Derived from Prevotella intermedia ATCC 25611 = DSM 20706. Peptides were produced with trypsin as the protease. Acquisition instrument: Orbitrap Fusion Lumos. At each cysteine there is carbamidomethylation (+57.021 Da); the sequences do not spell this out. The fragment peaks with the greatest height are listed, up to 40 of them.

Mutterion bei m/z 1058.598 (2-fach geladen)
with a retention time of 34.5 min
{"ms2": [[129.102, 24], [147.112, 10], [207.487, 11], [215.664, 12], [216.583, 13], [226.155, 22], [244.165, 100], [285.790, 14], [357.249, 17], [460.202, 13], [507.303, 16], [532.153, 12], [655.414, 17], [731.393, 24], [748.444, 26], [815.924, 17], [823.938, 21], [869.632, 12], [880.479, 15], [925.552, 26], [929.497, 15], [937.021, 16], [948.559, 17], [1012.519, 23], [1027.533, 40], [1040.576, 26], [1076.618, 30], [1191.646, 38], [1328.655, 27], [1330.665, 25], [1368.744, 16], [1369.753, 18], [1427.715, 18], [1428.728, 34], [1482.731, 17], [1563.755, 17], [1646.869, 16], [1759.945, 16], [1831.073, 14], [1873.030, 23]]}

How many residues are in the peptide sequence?
Residues: 19.

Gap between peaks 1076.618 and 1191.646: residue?
The step is 115.028; asparagine (N) with deamidation has residue mass 115.027 and matches it.

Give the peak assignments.
y1-H2O = 129.102 | y1 = 147.112 | y2-H2O = 226.155 | y2 = 244.165 | y3 = 357.249 | b4 = 507.303 | y6 = 655.414 | b13^2 = 731.393 | b6 = 748.444 | b15^2 = 823.938 | b16^2 = 880.479 | y9 = 925.552 | y17-NH3^2 = 929.497 | b17^2 = 937.021 | b8 = 948.559 | y10 = 1040.576 | b9 = 1076.618 | b10 = 1191.646 | y13 = 1368.744 | y13 iso1 = 1369.753 | b15 = 1646.869 | b16 = 1759.945 | b17 = 1873.030

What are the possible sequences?
LKQHLQSLQN(+0.98)GNVGQLLPK
Confidence in the match: very strong

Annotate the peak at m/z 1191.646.
m/z 1191.646 represents b10, namely the first 10 residues (LKQHLQSLQN), charge 1+.

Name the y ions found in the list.
y1, y2, y3, y6, y9, y10 and y13.

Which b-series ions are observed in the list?
b4, b6, b8, b9, b10, b13, b15, b16 and b17.

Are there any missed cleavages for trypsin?
The enzyme failed to cut after K2, giving a count of 1.